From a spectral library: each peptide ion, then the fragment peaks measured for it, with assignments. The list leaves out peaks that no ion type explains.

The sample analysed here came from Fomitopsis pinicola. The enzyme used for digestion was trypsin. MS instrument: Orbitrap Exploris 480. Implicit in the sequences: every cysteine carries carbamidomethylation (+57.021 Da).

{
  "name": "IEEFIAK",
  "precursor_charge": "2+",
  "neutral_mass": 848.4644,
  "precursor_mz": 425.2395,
  "mz": [120.081,129.102,130.086,147.113,200.140,215.139,218.150,233.166,241.081,243.134,249.124,259.092,261.160,277.118,331.233,388.151,390.201,406.161,478.302,519.244,607.345,718.377,736.389],
  "intensity": [49,36,16,28,10,70,70,9,6,27,18,29,10,26,36,17,10,55,26,9,51,20,100],
  "ion": ["imm F","y1-H2O","y1-NH3","y1","y2-H2O","a2","y2","int. FI-CO","int. EE-H2O","b2","int. EF-CO","int. EE","int. FI","int. EF","y3","int. EEF-H2O","int. EFI","int. EEF","y4","b4","y5","y6-H2O","y6"]
}
Estimated probability: 0.99

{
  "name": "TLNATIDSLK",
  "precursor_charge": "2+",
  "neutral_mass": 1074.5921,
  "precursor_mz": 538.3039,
  "mz": [129.102,130.086,147.113,187.144,215.138,329.181,347.229,462.262,575.347,676.383,747.430,844.443,861.467],
  "intensity": [16,8,16,100,21,5,6,4,6,9,9,8,37],
  "ion": ["y1-H2O","y1-NH3","y1","a2","b2","b3","y3","y4","y5","y6","y7","y8-NH3","y8"]
}
Estimated probability: 0.99